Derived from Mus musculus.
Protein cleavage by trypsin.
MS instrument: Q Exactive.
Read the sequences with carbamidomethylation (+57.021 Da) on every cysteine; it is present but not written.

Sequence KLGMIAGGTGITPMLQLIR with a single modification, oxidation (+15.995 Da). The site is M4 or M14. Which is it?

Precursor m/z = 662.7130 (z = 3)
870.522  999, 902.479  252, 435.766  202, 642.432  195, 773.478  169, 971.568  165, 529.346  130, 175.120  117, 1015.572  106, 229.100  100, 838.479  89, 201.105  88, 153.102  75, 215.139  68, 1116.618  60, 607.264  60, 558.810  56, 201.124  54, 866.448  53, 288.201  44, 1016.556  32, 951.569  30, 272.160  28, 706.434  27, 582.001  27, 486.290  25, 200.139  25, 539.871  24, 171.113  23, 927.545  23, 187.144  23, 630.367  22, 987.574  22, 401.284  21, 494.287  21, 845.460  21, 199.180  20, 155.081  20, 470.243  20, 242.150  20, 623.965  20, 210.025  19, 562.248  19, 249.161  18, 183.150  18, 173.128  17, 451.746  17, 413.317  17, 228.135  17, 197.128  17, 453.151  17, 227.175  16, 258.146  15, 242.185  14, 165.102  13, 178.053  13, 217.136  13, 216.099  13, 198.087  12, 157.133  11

ion(s): y7(2+) at 435.766, y7 at 870.522 and b10 at 902.479 | fits: M4 | does not fit: M14. Position of the modification: M4. Written out: KLGM(ox)IAGGTGITPMLQLIR.

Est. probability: 99%
Peak labels: 171.113: internal LG, 175.120: y1, 187.144: internal IT-28, 197.128: internal IT-18, 198.087: internal GGT-18, 199.180: internal LI-28, 201.105: internal PM-28, 215.139: internal IT, 216.099: internal GGT, 227.175: internal LI, 229.100: internal PM, 242.150: internal LQ, 242.185: b2, 272.160: internal TGI, 288.201: y2, 401.284: y3, 435.766: y7(2+), 451.746: b10(2+), 470.243: internal PMLQ, 486.290: y8(2+), 529.346: y4, 558.810: b12(2+), 630.367: b6, 642.432: y5, 773.478: y6, 838.479: b10-64, 845.460: b9, 870.522: y7, 902.479: b10, 951.569: b11-64, 971.568: y8, 987.574: a11, 1015.572: b11, 1116.618: b12